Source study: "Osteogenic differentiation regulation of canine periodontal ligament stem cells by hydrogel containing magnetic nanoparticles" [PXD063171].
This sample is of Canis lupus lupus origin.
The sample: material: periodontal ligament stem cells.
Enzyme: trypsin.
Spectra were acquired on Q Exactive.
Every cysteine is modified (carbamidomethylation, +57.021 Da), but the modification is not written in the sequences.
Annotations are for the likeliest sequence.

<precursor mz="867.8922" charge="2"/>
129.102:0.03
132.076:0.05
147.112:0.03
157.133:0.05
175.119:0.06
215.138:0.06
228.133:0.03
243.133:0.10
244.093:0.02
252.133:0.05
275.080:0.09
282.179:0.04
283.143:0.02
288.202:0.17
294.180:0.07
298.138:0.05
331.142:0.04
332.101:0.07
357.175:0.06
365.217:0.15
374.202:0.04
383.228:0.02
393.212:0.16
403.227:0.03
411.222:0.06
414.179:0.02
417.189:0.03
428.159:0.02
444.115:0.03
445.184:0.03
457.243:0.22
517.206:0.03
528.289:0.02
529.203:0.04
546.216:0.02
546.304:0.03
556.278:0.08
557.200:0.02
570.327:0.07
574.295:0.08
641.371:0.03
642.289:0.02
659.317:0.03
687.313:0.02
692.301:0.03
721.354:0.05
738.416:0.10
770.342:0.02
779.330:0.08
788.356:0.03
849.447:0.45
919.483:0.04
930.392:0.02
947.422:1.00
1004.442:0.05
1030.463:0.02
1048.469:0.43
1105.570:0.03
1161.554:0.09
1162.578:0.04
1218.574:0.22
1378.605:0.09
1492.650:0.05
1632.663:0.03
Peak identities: 175.119 is y1 +R; 288.202 is y2 +L; 403.227 is y3 +D; 692.301 is y5 +CE; 779.330 is y6 +S; 947.422 is y8 +PA; 1048.469 is y9 +T; 1161.554 is y10 +L; 1218.574 is y11 +G; 1378.605 is y12 +C; 1492.650 is y13 +N; 243.133 is b2 +LE; 357.175 is b3 +N; 517.206 is b4 +C; 687.313 is b6 +GL; 788.356 is b7 +T; 930.392 is y8-NH3; 1030.463 is y9-H2O; 557.200 is b5-NH3; 770.342 is b7-H2O; 215.138 is a2; 659.317 is a6; 244.093 is EN internal; 275.080 is NC internal; 331.142 is CGL internal; 332.101 is NCG internal; 383.228 is LTPA internal; 445.184 is NCGL internal
Sequences that fit:
  LENCGLTPASCEDLR | 99%
Molecular formula: C69H115N21O27S2
Calculated mass: 1733.7713 Da
Precursor error: -0.8 ppm
Share of listed intensity explained: 56%
Cleavages seen: 11 of 14
Source protein: Ribonuclease/angiogenin inhibitor 1 (RNH1, A0A8C0TL53)
Protein positions: 310-324
Protein's organism: Canis lupus